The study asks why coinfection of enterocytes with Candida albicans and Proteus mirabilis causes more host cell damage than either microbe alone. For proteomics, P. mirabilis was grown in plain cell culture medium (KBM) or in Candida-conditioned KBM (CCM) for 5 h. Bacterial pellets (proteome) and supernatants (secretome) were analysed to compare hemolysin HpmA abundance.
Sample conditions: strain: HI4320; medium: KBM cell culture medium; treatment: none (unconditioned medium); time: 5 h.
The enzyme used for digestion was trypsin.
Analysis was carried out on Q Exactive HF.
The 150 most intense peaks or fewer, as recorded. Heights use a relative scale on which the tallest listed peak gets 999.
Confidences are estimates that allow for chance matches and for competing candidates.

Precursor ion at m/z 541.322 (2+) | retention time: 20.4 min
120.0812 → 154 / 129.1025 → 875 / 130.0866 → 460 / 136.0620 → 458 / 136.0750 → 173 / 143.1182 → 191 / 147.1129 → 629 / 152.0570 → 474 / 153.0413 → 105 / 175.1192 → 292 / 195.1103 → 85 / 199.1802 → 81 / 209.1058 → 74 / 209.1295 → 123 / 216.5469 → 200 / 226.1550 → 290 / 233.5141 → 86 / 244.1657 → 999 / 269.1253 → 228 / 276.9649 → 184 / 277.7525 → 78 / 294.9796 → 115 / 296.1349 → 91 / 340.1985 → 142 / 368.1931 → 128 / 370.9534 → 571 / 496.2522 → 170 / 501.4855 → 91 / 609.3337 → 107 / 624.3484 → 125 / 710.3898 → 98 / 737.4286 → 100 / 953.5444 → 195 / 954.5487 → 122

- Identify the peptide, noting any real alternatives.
  * KPGNVQLTPK, 99%

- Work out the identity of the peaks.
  {"147.11": "y1", "244.17": "y2", "953.54": "y9", "226.16": "b2", "624.35": "b6", "737.43": "b7", "129.10": "y1-H2O", "130.09": "y1-NH3", "209.13": "b2-NH3", "269.13": "internal-PGN", "368.19": "internal-PGNV", "496.25": "internal-PGNVQ", "609.33": "internal-PGNVQL", "954.55": "y9 13C"}

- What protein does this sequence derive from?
  Fructose-bisphosphate aldolase (fbaA, B4EUH9, Proteus mirabilis), residues 231 to 240.

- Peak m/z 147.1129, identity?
  The peak at m/z 147.1129 is y1: the last residue (K), charge 1+.